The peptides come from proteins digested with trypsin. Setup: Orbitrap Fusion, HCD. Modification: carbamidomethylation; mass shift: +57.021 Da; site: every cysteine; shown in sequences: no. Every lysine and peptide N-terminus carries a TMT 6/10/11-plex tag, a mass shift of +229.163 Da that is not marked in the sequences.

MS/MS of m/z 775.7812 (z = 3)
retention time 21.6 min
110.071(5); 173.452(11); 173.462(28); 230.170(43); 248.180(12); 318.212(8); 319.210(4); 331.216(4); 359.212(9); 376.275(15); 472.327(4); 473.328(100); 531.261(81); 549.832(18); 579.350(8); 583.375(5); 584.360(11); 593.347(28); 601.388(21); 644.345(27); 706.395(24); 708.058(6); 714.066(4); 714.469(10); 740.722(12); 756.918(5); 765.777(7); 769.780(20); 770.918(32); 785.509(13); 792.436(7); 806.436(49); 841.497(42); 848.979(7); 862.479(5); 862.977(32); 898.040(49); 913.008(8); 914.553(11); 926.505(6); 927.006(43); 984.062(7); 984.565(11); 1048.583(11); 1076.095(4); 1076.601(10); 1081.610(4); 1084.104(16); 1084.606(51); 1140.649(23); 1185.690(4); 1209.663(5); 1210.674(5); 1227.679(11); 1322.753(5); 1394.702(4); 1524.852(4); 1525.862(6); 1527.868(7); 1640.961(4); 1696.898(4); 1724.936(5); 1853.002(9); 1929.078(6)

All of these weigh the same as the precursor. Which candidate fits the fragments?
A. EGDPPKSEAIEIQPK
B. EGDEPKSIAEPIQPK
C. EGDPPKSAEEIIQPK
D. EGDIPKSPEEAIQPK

D
Matched b and y ions by option: 13 for A, 13 for B, 13 for C and 24 for D.

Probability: 0.99
Peak assignments: 376.275 is y1, 473.328 is y2, 601.388 is y3, 714.469 is y4, 785.509 is y5, 914.553 is y6, 1140.649 is y8, 1227.679 is y9, 841.497 is y11^2+, 898.040 is y12^2+, 984.062 is y14^2+, 359.212 is b1, 531.261 is b3, 644.345 is b4, 549.832 is b6^2+, 1185.690 is b7, 593.347 is b7^2+, 706.395 is b9^2+, 770.918 is b10^2+, 806.436 is b11^2+, 1724.936 is b12, 862.977 is b12^2+, 1853.002 is b13, 927.006 is b13^2+, 583.375 is y3-H2O, 584.360 is y3-NH3, 1209.663 is y9-H2O, 331.216 is a1, 769.780 is prec-H2O^3+, 230.170 is tag ion, 984.565 is y14^2+ iso1, 1210.674 is y9-H2O iso1